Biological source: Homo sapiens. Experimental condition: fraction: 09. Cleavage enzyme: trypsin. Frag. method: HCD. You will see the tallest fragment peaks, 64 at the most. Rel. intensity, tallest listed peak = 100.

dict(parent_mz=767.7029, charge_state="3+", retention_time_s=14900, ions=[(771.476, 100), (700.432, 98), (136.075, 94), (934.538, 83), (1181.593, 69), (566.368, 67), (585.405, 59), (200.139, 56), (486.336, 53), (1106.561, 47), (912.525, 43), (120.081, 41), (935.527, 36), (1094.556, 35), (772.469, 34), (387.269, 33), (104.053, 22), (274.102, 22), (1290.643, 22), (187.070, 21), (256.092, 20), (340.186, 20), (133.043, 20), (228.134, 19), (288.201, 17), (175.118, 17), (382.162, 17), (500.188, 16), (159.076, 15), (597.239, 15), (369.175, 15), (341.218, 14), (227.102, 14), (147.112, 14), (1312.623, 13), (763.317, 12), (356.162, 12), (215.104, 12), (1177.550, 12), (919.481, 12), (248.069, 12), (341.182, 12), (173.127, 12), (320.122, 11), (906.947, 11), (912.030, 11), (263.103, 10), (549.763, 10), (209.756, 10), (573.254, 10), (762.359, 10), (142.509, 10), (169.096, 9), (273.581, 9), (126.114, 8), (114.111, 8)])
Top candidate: GESLADSVQTMSC(cam)YADVVVLR as its M+1 isotope [0.90]
Modified residues: carbamidomethylation on C13 | Molecular formula: C96H158N26O35S2 | Explained intensity: 60% | Backbone bonds with an ion: 14 of 20 | Species: Homo sapiens | Order taken from the database: G1-E2, L4-D6, S7-T10
Peak labels:
- 175.118: y1
- 288.201: y2
- 387.269: y3
- 486.336: y4
- 585.405: y5
- 700.432: y6
- 771.476: y7
- 934.538: y8
- 1094.556: y9
- 1181.593: y10
- 1312.623: y11
- 187.070: b2
- 274.102: b3
- 573.254: b6
- 256.092: b3-H2O
- 369.175: b4-H2O
- 159.076: a2
- 200.139: internal VQ-CO
- 228.134: internal VQ
- 248.069: internal SC(cam)
- 104.053: immonium M
- 133.043: immonium C(cam)
- 136.075: immonium Y